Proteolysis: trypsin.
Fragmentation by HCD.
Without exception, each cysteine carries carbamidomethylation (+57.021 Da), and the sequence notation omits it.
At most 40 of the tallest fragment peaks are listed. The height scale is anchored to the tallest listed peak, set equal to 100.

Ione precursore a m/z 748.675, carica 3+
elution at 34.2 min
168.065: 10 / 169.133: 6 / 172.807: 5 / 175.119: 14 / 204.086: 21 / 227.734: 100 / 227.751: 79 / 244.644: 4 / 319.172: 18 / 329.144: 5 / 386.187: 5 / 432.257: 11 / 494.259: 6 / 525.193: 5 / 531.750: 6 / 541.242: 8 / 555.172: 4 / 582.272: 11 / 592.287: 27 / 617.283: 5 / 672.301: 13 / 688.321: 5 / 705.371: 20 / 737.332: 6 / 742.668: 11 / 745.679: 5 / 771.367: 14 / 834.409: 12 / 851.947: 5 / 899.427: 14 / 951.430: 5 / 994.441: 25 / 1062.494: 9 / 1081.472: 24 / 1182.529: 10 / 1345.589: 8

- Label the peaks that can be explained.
  175.119 y1 +R, 319.172 y3 +GS, 432.257 y4 +L, 592.287 y5 +C, 705.371 y6 +L, 834.409 y7 +E, 994.441 y8 +C, 1081.472 y9 +S, 541.242 y9^2, 1182.529 y10 +T, 1345.589 y11 +Y, 737.332 y12^2 +Q, 672.301 b6, 771.367 b7 +V, 899.427 b8 +Q, 1062.494 b9 +Y, 494.259 b5-H2O, 169.133 a2, 742.668 precursor-H2O^3

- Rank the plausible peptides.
  VPVESCVQYTSCELCLGSR (0.99)